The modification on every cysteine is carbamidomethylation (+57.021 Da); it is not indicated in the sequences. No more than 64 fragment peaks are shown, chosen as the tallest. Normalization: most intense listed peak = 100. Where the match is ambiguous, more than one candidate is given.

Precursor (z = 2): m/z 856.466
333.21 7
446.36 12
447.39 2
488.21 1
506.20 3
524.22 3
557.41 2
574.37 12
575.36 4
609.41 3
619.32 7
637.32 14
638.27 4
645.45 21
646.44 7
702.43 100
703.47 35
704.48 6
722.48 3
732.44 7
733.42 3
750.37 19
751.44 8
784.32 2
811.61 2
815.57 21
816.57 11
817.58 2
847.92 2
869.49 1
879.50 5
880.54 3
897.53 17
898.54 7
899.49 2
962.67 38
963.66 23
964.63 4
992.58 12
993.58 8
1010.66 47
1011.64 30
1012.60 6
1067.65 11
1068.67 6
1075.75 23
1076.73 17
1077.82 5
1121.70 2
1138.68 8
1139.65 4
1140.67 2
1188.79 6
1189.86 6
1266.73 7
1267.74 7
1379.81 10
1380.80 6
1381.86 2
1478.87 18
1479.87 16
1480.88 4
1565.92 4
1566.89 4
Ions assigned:
333.21,y3
446.36,y4
447.39,y4 13C
506.20,b5-H2O
524.22,b5
557.41,y5-NH3
574.37,y5
575.36,y5 13C
609.41,a6
619.32,b6-H2O
637.32,b6
638.27,b6 13C
645.45,y6
646.44,y6 13C
702.43,y7
703.47,y7 13C
722.48,a7
732.44,b7-H2O
750.37,b7
751.44,b7 13C
815.57,y8
816.57,y8 13C
879.50,b8-H2O
880.54,b8-H2O 13C
897.53,b8
898.54,b8 13C
962.67,y9
963.66,y9 13C
992.58,b9-H2O
1010.66,b9
1011.64,b9 13C
1067.65,b10
1068.67,b10 13C
1075.75,y10
1076.73,y10 13C
1138.68,b11
1139.65,b11 13C
1188.79,y11
1189.86,y11 13C
1266.73,b12
1267.74,b12 13C
1379.81,b13
1380.80,b13 13C
1478.87,b14
1479.87,b14 13C
1565.92,b15
1566.89,b15 13C
ID: SGYSEIIFLGAQIVSK (very strong)
PTMs: none | Chemical formula: C79H126N18O24 | Cleavages seen: 11 of 15 | Observed mass: 1710.917 Da | Residues whose order the peaks leave open: S1-E5

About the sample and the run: Biological source: Saccharomyces cerevisiae. Sample conditions: material: Snf2-GFP affinity purification; extract: GFP nanobody pull-down, in-gel trypsin digest. Cleavage enzyme: trypsin. Spectrometer: Orbitrap Fusion. The fragment scans are low resolution (about ±0.5 m/z).